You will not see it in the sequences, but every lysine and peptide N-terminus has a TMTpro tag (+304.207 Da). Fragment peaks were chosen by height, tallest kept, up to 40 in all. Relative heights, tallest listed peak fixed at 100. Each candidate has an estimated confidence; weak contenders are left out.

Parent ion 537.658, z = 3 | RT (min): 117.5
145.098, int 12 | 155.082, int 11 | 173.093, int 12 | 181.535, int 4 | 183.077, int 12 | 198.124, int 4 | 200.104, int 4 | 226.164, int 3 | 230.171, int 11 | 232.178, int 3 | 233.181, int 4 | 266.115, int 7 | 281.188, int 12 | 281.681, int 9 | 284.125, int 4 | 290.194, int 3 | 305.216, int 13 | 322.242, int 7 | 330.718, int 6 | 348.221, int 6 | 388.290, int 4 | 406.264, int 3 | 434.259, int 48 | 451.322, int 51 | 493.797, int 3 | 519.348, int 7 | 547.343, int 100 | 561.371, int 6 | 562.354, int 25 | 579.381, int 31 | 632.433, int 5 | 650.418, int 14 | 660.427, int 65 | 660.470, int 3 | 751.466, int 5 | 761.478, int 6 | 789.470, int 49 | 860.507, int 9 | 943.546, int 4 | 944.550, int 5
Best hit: ELLEATAQK [99%]
PTMs: only the fixed ones
Chemical formula: C59[13C]14H125N13[15N]4O22
Explained intensity: 84%
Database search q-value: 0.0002
Protein: Spectrin alpha chain, erythrocytic 1 (Spta1, P08032)
Position in protein: 669-677
Taxon: Mus musculus
Annotated peaks:
145.098, int 12 (internal-AT-CO) | 155.082, int 11 (internal-AT-H2O) | 173.093, int 12 (internal-AT) | 181.535, int 4 (?) | 183.077, int 12 (?) | 198.124, int 4 (?) | 200.104, int 4 (internal-AQ) | 226.164, int 3 (y1 2+) | 230.171, int 11 (?) | 232.178, int 3 (?) | 233.181, int 4 (?) | 266.115, int 7 (?) | 281.188, int 12 (?) | 281.681, int 9 (y2-NH3 2+) | 284.125, int 4 (?) | 290.194, int 3 (y2 2+) | 305.216, int 13 (tag ion) | 322.242, int 7 (?) | 330.718, int 6 (?) | 348.221, int 6 (?) | 388.290, int 4 (?) | 406.264, int 3 (a1) | 434.259, int 48 (b1) | 451.322, int 51 (y1) | 493.797, int 3 (?) | 519.348, int 7 (a2) | 547.343, int 100 (b2) | 561.371, int 6 (y2-H2O) | 562.354, int 25 (y2-NH3) | 579.381, int 31 (y2) | 632.433, int 5 (a3) | 650.418, int 14 (y3) | 660.427, int 65 (b3) | 660.470, int 3 (?) | 751.466, int 5 (y4) | 761.478, int 6 (a4) | 789.470, int 49 (b4) | 860.507, int 9 (b5) | 943.546, int 4 (b6-H2O) | 944.550, int 5 (?)

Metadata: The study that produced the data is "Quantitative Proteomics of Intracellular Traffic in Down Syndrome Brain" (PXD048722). Sampled organism(s): Mus musculus. The sample: strain: Ts65Dn x B6C3F1 offspring; material: cerebral cortex synaptic fraction; extract: Triton-insoluble synaptic fraction. Proteolytic enzyme: trypsin. Instrument used: Orbitrap Fusion.